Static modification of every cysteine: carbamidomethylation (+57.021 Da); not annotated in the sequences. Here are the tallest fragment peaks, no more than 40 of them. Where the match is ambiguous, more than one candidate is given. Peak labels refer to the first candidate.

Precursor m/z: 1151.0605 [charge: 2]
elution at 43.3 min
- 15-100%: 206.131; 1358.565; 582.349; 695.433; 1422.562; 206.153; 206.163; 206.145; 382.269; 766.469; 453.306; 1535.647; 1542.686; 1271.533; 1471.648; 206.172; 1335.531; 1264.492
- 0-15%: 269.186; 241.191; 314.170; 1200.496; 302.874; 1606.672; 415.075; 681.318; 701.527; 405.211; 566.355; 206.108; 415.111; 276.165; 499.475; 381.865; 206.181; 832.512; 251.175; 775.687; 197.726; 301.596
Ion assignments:
276.165 → y2 +TR
405.211 → y3 +E
681.318 → y5 +FE
1264.492 → y9
1335.531 → y10 +A
1422.562 → y11 +S
1535.647 → y12 +I
1606.672 → y13 +A
269.186 → b2 +[Acetyl]-LL
382.269 → b3 +I
453.306 → b4 +A
582.349 → b5 +E
695.433 → b6 +L
766.469 → b7 +A
1200.496 → y9-CH4SO
1271.533 → y10-CH4SO
1358.565 → y11-CH4SO
1471.648 → y12-CH4SO
1542.686 → y13-CH4SO
251.175 → b2-H2O
241.191 → a2
314.170 → int. IAE
Interpretation: [Acetyl]-LLIAELAISACEFM[Oxidation]FEETR (90%)
Mods: acetylation on the N-terminus and oxidation on M14
Error: -0.2 ppm
Intensity explained: 59%
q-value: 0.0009
From protein: Long-chain specific acyl-CoA dehydrogenase, mitochondrial (Acadl, P51174)
Location: 293-311
Measured neutral mass: 2300.106 Da

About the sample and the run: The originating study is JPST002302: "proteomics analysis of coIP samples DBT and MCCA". The sample was prepared from Mus musculus. Enzymatic digestion was performed using trypsin. The spectra come from Q Exactive, and fragmentation was by HCD.